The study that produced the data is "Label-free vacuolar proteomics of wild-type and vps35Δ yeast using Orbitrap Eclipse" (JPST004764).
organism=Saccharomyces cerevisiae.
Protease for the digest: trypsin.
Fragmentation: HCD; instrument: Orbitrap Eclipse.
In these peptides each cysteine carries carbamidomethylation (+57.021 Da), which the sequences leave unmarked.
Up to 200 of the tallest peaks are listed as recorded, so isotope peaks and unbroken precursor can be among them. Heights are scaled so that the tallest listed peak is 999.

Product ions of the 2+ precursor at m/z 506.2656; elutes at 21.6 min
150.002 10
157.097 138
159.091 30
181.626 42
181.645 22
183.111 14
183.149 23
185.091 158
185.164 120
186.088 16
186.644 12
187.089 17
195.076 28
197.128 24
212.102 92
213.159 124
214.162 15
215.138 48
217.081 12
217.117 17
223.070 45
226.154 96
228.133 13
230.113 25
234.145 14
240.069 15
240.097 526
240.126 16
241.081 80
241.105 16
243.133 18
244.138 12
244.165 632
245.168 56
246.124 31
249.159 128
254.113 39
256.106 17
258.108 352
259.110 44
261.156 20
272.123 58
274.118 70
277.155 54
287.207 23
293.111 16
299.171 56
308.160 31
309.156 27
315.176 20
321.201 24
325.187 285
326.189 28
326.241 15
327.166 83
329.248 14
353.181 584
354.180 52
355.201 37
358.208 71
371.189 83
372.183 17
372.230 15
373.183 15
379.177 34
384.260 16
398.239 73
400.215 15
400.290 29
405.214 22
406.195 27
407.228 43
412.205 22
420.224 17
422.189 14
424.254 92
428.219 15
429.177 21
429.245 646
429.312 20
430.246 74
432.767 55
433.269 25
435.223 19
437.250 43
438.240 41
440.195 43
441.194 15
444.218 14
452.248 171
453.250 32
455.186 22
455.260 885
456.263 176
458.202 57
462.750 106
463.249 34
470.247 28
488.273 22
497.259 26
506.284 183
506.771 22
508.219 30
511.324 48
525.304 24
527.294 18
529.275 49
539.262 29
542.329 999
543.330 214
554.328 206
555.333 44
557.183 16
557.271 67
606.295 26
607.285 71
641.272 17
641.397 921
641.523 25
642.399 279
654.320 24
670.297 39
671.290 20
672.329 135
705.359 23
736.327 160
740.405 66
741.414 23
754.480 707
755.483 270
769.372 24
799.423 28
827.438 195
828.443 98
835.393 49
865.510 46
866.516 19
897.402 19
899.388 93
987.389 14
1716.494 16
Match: SPSWVPPNK
Match probability: 99%
Mods: none
Theoretical neutral mass: 1010.5185 Da
Precursor error: -1.9 ppm
Share of listed intensity explained: 21%
Backbone bonds with an ion: 7 of 8
Source protein: Low-affinity glucose transporter HXT4 (HXT4, P32467)
Protein's organism: Saccharomyces cerevisiae
Observed mass: 1010.517 Da
Peak identities: 157.097 = a2; 159.091 = immonium W; 185.091 = b2; 228.133 = y4²⁺; 254.113 = b3-H2O; 261.156 = y2; 272.123 = b3; 309.156 = int(PPN); 358.208 = y3; 405.214 = y7-H2O²⁺; 437.250 = y4-H2O; 440.195 = b4-H2O; 441.194 = b4-H2O+i; 455.260 = y4; 456.263 = y4+i; 458.202 = b4; 462.750 = y8²⁺; 463.249 = y8²⁺+i; 497.259 = precursor-H2O²⁺; 529.275 = a5; 539.262 = b5-H2O; 554.328 = y5; 555.333 = y5+i; 557.271 = b5; 654.320 = b6; 740.405 = y6; 741.414 = y6+i; 827.438 = y7; 828.443 = y7+i